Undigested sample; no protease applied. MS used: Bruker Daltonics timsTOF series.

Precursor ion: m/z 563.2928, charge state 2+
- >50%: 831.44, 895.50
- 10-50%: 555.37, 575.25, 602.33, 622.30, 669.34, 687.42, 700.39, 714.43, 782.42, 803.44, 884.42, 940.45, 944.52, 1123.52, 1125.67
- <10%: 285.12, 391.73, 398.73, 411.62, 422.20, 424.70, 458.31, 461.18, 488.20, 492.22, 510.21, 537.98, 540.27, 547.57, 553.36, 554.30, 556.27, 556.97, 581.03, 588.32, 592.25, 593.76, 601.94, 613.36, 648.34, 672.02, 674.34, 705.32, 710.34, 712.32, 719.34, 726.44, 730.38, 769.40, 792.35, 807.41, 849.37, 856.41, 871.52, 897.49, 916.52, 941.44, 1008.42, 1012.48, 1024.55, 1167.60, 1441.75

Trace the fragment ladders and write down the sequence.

The 2+ precursor at m/z 563.2928 corresponds to a neutral mass of 1124.571 Da.

With water plus a proton (19.018) as the starting point, the y ladder from the C-terminus reads:
y? 669.34: +650.32 = a gap of unknown composition
y? 782.42: +113.08 = L/I
y? 895.50: +113.08 = L/I
y? 1024.55: +129.05 = E
Intact peptide (MH+) less the final y ion: 101.03 = T

b-ion ladder, read starting at the N-terminus, from a single proton (1.007):
b? 613.36: +612.35 = a gap of unknown composition
b? 700.39: +87.03 = S
b? 831.44: +131.05 = M
b? 944.52: +113.08 = L/I
Interval from the last b ion to the full peptide (MH+ less H2O): 163.05 = Y

From b 613.36, y 669.34 and the neutral mass: 156.11 = R

TEILRSMLY is the matched peptide, and its calculated mass is 1124.590 Da. The mass differences alone cannot distinguish L from I.

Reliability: 0.99
Peak labels: 554.30 -> prec-H2O++, 613.36 -> b5+, 669.34 -> y5+, 700.39 -> b6+, 782.42 -> y6+, 803.44 -> a7+, 831.44 -> b7+, 895.50 -> y7+, 916.52 -> a8+, 944.52 -> b8+, 1024.55 -> y8+